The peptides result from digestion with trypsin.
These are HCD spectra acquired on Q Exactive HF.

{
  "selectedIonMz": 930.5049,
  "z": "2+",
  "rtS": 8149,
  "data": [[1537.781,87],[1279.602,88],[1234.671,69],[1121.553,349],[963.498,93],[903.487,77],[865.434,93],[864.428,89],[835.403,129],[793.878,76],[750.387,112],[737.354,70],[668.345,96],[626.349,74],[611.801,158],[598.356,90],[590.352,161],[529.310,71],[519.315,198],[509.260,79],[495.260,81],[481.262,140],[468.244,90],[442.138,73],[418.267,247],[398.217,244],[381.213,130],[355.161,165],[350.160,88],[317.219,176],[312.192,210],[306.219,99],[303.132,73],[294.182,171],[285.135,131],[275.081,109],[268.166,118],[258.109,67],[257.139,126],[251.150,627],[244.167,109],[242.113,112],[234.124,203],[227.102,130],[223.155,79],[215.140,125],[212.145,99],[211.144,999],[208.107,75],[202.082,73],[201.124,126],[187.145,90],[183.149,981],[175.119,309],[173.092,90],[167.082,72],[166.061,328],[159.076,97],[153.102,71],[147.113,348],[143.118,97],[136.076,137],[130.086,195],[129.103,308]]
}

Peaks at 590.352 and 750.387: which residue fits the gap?
Between the peaks lies a gap of 160.035, matching cysteine (C) with carbamidomethylation, for which the residue mass is 160.031.

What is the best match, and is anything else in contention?
LPLTSNLGTVNC[Carbamidomethyl]ATTGIK - 98%

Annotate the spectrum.
| m/z | ion |
|---|---|
| 211.144 | b2 |
| 183.149 | a2 |
| 1121.553 | y11 |
| 147.113 | y1 |
| 129.103 | y1-H2O |
| 418.267 | y4 |
| 312.192 | int. PLT |
| 519.315 | y5 |
| 130.086 | y1-NH3 |
| 317.219 | y3 |
| 294.182 | int. PLT-H2O |
| 590.352 | y6 |
| 750.387 | y7 |
| 306.219 | b3-H2O |
| 963.498 | y9 |
| 865.434 | y8 M+1 |
| 598.356 | a6 |
| 864.428 | y8 |
| 626.349 | b6 |
| 303.132 | int. TSN |

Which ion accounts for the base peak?
Peak at m/z 211.144, assigned b2: the first 2 residues (LP), charge 1+.

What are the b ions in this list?
b2 and b6.